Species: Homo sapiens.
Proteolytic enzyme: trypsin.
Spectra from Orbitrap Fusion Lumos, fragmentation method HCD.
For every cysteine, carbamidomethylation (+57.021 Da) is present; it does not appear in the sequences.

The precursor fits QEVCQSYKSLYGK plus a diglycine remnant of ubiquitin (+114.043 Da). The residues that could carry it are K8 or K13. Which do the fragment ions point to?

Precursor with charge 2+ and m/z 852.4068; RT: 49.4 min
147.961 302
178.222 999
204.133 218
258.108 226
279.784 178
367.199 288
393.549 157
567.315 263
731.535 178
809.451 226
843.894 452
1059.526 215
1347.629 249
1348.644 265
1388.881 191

With the modification on K8 there is a fit to y2 at 204.133, y3 at 367.199 and y5 at 567.315; with it on K13 there is not. The site is K8: QEVCQSYK(gg)SLYGK.

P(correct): 0.99
Assignments: y2 at 204.13, b2 at 258.11, y3 at 367.20, y5 at 567.32, y6 at 809.45, parent-NH3^2 at 843.89, y8 at 1059.53, y10 at 1347.63, y10+i at 1348.64